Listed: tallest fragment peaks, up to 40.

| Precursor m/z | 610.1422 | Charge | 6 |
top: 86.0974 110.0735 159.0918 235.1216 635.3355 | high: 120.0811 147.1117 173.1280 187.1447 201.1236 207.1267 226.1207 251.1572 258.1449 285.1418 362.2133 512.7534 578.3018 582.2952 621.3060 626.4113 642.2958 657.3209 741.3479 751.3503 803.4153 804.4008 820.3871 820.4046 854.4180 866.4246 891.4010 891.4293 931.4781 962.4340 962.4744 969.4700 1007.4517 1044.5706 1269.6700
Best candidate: VTLFLHNNEVFHEPHIADSWPQLQDHFSAVK (prob. 60%)
Fragment annotation: 86.0974 is immonium L/I, 110.0735 is immonium H, 120.0811 is immonium F, 147.1117 is y1+, 159.0918 is immonium W, 173.1280 is a2+, 201.1236 is b2+, 207.1267 is int(PH-CO), 226.1207 is int(PQ), 235.1216 is int(PH), 258.1449 is int(SAV), 578.3018 is y10-NH3++, 582.2952 is int(PQLQD), 621.3060 is int(PHIADS), 635.3355 is y11++, 803.4153 is y7+, 820.4046 is y14-H2O++, 931.4781 is y8+, 1044.5706 is y9+, 1269.6700 is y11+

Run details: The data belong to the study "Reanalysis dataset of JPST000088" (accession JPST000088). Species sampled: Homo sapiens. Digestion enzyme: trypsin. The peptides were measured on TripleTOF 5600.